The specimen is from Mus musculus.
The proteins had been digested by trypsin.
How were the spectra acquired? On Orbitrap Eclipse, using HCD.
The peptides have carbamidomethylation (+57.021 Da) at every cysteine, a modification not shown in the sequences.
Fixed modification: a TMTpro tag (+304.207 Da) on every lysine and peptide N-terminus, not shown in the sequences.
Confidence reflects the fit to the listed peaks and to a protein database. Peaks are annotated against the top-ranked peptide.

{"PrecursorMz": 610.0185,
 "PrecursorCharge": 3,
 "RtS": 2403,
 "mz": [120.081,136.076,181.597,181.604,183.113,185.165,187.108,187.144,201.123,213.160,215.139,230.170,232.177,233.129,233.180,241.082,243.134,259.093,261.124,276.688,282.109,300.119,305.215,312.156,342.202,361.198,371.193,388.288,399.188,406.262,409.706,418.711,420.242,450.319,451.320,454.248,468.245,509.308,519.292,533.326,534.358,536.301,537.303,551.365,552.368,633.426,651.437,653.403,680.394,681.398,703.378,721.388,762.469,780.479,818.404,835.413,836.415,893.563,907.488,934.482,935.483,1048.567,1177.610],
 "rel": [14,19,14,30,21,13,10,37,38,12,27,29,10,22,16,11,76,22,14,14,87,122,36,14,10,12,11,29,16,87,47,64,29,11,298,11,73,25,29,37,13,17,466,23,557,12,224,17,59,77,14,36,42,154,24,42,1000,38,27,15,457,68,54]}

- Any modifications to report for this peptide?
  Modifications to report: none.

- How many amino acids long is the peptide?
  Residues: 11.

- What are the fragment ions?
  - int(VT-H2O), 183.113
- int(VL-CO), 185.165
- int(VT), 201.123
- int(VL), 213.160
- int(LE-CO), 215.139
- int(LE), 243.134
- y2++, 276.688
- int(PSD-H2O), 282.109
- int(PSD), 300.119
- cleaved tag, 305.215
- int(VLE), 342.202
- int(PSDV), 399.188
- b1, 406.262
- y1, 451.320
- a2, 509.308
- b2-H2O, 519.292
- y2-H2O, 534.358
- b2, 537.303
- y2, 552.368
- y3-H2O, 633.426
- y3, 651.437
- b4-H2O, 703.378
- b4, 721.388
- y4-H2O, 762.469
- y4, 780.479
- b5-H2O, 818.404
- b5, 836.415
- y5, 893.563
- a6, 907.488
- b6, 935.483
- b7, 1048.567
- b8, 1177.610

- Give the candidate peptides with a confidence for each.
  - TMPSDVLEVTK, 99%

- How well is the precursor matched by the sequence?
  Using the theoretical m/z of 610.0176, one obtains an error of +1.5 ppm.

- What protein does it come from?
  Eukaryotic initiation factor 4A-I (Eif4a1, P60843), residues 215 to 225.